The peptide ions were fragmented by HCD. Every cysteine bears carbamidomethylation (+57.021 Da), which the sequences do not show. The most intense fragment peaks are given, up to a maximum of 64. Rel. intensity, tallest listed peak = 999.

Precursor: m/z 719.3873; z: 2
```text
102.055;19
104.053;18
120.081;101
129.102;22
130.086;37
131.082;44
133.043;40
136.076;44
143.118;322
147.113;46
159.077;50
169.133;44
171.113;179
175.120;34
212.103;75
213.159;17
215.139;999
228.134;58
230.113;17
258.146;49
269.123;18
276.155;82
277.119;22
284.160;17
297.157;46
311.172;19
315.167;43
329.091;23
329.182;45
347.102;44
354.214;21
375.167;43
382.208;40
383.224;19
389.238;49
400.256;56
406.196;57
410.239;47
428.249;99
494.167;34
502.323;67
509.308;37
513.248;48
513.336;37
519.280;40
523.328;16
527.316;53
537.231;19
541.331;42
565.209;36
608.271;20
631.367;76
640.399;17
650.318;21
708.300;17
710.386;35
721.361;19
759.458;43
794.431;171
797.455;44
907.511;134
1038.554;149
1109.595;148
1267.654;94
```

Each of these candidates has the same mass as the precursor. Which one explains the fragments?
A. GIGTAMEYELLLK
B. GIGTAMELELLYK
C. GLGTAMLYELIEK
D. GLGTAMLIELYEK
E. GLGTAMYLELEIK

The peptide is GLGTAMLYELIEK (C). The b and y ions that match come to 8 for A, 8 for B, 13 for C, 10 for D and 11 for E.

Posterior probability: 0.99
Peaks accounted for: 143.118 = a2, 171.113 = b2, 794.431 = y6, 1038.554 = y8, 1109.595 = y9, 907.511 = y7, 1267.654 = y11, 276.155 = y2, 631.367 = y5, 212.103 = internal GTA-H2O, 502.323 = y4, 228.134 = b3, 406.196 = internal LYE, 159.077 = internal GT, 258.146 = y2-H2O, 389.238 = y3, 513.248 = b6-H2O, 147.113 = y1, 329.182 = b4, 131.082 = internal GT-CO, 136.076 = imm Y, 519.280 = internal LYEL, 382.208 = b5-H2O, 130.086 = y1-NH3, 710.386 = precursor-H2O^2, 129.102 = y1-H2O, 311.172 = b4-H2O, 102.055 = imm E, 104.053 = imm M, 230.113 = internal GTA